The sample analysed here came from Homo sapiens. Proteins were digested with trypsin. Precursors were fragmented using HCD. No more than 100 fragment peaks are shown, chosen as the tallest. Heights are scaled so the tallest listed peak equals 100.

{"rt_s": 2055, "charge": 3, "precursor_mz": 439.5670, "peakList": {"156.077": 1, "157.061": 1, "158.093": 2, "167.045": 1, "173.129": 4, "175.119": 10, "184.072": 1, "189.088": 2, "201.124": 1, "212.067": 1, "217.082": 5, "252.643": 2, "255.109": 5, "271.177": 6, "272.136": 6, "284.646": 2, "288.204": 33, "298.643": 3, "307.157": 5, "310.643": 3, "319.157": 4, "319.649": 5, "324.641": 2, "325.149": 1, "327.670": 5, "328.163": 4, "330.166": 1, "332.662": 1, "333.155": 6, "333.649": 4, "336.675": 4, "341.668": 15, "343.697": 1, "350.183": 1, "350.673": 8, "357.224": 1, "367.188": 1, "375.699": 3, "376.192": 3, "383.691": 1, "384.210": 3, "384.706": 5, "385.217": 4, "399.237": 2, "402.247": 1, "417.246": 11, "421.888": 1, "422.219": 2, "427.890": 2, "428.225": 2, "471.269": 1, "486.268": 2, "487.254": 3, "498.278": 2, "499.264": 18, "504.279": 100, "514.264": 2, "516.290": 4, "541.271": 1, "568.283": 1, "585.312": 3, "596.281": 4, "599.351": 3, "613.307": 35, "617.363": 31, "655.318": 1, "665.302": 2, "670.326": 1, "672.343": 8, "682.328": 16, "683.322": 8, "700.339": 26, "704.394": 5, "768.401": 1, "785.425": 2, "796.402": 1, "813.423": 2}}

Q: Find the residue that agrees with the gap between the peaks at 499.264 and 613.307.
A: Observed difference: 114.043. Matching residue: asparagine (N). Residue mass: 114.043.

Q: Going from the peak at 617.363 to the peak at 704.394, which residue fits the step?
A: The separation is 87.031, consistent with serine (S) at residue mass 87.032.

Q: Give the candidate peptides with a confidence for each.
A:
#1 DRINNSLSELR 0.99

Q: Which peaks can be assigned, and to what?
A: y1 = 175.119, y2 = 288.204, y3 = 417.246, y4 = 504.279, y4 2+ = 252.643, y5 = 617.363, y6 = 704.394, b2 = 272.136, b3 = 385.217, b4 = 499.264, b5 = 613.307, b5 2+ = 307.157, b6 = 700.339, b6 2+ = 350.673, b7 = 813.423, y1-NH3 = 158.093, y2-NH3 = 271.177, y3-H2O = 399.237, y4-H2O = 486.268, y4-NH3 = 487.254, y5-H2O = 599.351, y6-H2O 2+ = 343.697, b2-NH3 = 255.109, b5-NH3 = 596.281, b5-NH3 2+ = 298.643, b6-H2O = 682.328, b6-H2O 2+ = 341.668, b7-NH3 = 796.402, a3 = 357.224, a4 = 471.269, a5 = 585.312, a6 = 672.343, a7 = 785.425, SL-CO internal = 173.129, SE-CO internal = 189.088, SL internal = 201.124, SE internal = 217.082, LSE internal = 330.166, RINN internal = 498.278

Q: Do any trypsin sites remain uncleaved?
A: It contains 1, located after R2.

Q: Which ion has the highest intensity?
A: The identity of the m/z 504.279 peak is y4: the last 4 residues (SELR), charge 1+.